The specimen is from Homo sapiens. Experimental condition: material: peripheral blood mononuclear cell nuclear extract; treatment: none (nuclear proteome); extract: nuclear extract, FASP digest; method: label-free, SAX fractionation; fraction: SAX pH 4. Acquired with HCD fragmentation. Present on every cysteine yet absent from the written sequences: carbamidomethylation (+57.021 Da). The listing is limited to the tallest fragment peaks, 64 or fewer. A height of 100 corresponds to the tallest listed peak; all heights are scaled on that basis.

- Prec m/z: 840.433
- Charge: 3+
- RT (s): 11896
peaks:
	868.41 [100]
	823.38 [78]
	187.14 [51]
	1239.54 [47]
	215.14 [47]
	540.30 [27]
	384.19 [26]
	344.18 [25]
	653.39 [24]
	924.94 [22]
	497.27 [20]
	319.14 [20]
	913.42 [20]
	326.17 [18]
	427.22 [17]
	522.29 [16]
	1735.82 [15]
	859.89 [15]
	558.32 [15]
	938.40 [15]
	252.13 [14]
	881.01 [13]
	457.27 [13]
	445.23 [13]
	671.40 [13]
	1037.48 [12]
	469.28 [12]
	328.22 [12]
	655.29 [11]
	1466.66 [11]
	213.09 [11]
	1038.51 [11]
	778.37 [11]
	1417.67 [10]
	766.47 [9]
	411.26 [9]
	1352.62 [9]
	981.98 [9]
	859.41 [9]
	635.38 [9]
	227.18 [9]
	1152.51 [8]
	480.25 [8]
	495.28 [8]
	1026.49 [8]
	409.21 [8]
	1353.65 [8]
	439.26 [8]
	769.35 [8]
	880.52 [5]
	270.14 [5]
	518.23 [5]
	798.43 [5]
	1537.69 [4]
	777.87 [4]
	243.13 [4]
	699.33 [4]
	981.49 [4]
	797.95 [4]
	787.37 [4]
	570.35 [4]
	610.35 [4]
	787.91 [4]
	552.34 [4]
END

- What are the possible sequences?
  TLETLLLPTANISDVDPAHAQHY (prob. 99%)

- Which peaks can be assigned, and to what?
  {"y2": 319.14, "y4": 518.23, "y5": 655.29, "y7": 823.38, "y8": 938.40, "y9": 1037.48, "y10": 1152.51, "y11": 1239.54, "y12": 1352.62, "y13": 1466.66, "y14": 1537.69, "y14 2+": 769.35, "y16": 1735.82, "y16 2+": 868.41, "y17 2+": 924.94, "y18 2+": 981.49, "b2": 215.14, "b3": 344.18, "b4": 445.23, "b5": 558.32, "b6": 671.40, "y16-H2O 2+": 859.41, "y16-NH3 2+": 859.89, "b3-H2O": 326.17, "b4-H2O": 427.22, "b5-H2O": 540.30, "b6-H2O": 653.39, "b7-H2O": 766.47, "a2": 187.14, "internal DP": 213.09, "internal LL": 227.18, "internal LE": 243.13, "internal PTA-H2O": 252.13, "internal PTA": 270.14, "internal TLL": 328.22, "internal PTAN": 384.19, "internal LETL": 457.27, "internal PTANI": 497.27}

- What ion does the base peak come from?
  It is y16 2+ at m/z 868.41: the last 16 residues (PTANISDVDPAHAQHY), charge 2+.

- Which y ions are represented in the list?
  y2, y4, y5, y7, y8, y9, y10, y11, y12, y13, y14, y16, y17 and y18.

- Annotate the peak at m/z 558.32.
  Assignment for m/z 558.32: b5, i.e. the first 5 residues (TLETL), charge 1+.

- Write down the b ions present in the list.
  b2, b3, b4, b5 and b6.